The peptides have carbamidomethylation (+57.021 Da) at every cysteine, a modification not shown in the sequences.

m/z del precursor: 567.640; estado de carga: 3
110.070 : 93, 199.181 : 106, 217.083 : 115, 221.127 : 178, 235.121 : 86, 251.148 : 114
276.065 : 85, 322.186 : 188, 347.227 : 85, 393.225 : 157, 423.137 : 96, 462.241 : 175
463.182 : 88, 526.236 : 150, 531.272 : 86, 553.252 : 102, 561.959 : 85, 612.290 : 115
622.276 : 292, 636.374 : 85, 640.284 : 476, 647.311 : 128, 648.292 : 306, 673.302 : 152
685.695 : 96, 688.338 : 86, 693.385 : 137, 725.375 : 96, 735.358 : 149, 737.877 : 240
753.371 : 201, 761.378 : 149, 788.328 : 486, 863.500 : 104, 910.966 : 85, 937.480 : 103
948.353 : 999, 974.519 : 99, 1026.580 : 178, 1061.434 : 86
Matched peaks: H immonium 110.070 | b2 217.083 | b4 463.182 | parent-NH3 3+ 561.959 | y6 636.374 | y13 2+ 693.385 | y9 863.500 | y10 1026.580
Hits:
- TDVM[Oxidation]VIYGAVALHAPK (90%)
Chemical formula: C77H125N19O22S | Explained intensity: 13% | Backbone bonds with an ion: 6 of 15 | Precursor neutral mass: 1699.898 Da

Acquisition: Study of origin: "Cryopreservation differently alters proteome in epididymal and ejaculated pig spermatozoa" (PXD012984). Species: Sus scrofa domesticus. Experimental condition: material: spermatozoa. Protein digestion was performed with trypsin. Mass spectrometer used: TripleTOF 5600.